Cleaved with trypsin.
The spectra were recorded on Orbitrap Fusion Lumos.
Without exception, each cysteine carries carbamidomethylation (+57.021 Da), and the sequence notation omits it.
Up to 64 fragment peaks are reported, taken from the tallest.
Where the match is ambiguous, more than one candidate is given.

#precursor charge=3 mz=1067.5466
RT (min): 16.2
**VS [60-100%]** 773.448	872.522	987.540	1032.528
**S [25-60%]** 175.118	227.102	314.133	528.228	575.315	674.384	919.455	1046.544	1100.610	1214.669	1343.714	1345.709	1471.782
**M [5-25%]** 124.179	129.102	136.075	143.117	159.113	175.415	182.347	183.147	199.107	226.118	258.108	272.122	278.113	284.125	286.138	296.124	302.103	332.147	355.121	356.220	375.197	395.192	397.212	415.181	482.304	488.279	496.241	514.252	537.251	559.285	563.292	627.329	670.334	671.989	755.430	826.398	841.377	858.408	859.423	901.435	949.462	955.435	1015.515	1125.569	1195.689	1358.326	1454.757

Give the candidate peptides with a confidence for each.
YNKPSETVIPESVDGLQENLDVVVSLAER
Posterior probability: 0.99

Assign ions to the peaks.
y1: 175.118
y3: 375.197
y4: 488.279
y5: 575.315
y6: 674.384
y7: 773.448
y8: 872.522
y9: 987.540
y10: 1100.610
y11: 1214.669
y12: 1343.714
y13: 1471.782
b2: 278.113
b8: 919.455
b9: 1032.528
y7-H2O: 755.430
y13-NH3: 1454.757
b8-H2O: 901.435
b9-NH3: 1015.515
PE-CO internal: 199.107
PE internal: 227.102
QE internal: 258.108
VDG internal: 272.122
DGL internal: 286.138
PSE-H2O internal: 296.124
PSE internal: 314.133
PSET internal: 415.181
PSETV internal: 514.252
PESVD internal: 528.228
PSETVI internal: 627.329
immonium Y: 136.075

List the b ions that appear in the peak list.
b2, b8 and b9.